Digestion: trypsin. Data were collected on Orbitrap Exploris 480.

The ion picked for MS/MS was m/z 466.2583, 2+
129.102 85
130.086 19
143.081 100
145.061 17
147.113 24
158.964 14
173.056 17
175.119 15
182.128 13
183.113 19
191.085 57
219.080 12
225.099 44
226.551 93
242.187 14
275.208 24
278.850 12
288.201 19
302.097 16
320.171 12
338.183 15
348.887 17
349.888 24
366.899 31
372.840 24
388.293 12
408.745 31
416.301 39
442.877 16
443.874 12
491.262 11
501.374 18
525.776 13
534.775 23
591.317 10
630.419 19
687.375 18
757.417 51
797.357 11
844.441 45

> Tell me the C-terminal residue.
Lysine (K)

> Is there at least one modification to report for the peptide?
No.

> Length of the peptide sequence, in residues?
The peptide has 8 residues.

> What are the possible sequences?
DGEELLKK (prob. 0.99)

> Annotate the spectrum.
147.113 [y1]; 275.208 [y2]; 388.293 [y3]; 501.374 [y4]; 630.419 [y5]; 408.745 [y7 2+]; 173.056 [b2]; 302.097 [b3]; 129.102 [y1-H2O]; 130.086 [y1-NH3]; 145.061 [a2]

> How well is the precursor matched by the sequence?
The error is -0.2 ppm, given a calculated m/z of 466.2584.

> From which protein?
Adenosine kinase (DAEQUDRAFT_733129, A0A165L803, Daedalea quercina), residues 20 to 27; number of other genes with the same peptide: 1.

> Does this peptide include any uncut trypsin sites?
1, located after K7.

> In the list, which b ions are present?
b2 and b3.